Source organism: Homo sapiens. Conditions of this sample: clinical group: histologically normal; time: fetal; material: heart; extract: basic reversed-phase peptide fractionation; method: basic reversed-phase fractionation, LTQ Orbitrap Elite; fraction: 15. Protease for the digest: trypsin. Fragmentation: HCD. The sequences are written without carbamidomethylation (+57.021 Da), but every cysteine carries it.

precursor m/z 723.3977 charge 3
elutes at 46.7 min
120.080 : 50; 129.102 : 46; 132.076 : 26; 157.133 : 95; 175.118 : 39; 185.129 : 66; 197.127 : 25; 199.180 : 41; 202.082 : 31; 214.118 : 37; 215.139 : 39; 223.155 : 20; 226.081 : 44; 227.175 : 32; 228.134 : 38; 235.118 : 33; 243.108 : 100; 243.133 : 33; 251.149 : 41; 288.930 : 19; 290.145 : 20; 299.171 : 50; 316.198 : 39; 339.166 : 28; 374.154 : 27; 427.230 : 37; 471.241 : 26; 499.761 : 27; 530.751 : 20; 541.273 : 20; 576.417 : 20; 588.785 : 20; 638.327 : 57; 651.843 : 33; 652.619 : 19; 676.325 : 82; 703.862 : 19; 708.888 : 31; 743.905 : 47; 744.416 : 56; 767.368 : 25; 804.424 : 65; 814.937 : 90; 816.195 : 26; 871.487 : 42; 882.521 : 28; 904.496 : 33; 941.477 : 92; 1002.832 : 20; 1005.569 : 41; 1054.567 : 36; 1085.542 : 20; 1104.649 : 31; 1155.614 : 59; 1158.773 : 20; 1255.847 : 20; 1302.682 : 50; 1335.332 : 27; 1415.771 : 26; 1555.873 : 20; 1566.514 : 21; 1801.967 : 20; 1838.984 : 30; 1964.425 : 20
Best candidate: AINQIAAALFTIHKGSIEDR
Confidence: 0.99
Monoisotopic mass: 2167.1750 Da
Intensity explained: 56%
Bonds covered: 14 of 19
From protein: Nck-associated protein 1 (NCKAP1, Q9Y2A7)
Protein positions: 1035-1054
Neutral mass: 2167.171 Da
Peaks accounted for: 175.118 is y1, 290.145 is y2, 676.325 is y6, 804.424 is y7, 941.477 is y8, 471.241 is y8^2, 1054.567 is y9, 1155.614 is y10, 1302.682 is y11, 651.843 is y11^2, 1415.771 is y12, 743.905 is y13^2, 814.937 is y15^2, 871.487 is y16^2, 185.129 is b2, 299.171 is b3, 427.230 is b4, 157.133 is a2, 197.127 is internal TI-H2O, 214.118 is internal AAA, 215.139 is internal TI, 223.155 is internal IH-CO, 228.134 is internal IN, 243.108 is internal NQ, 243.133 is internal IE, 251.149 is internal IH, 120.080 is imm. F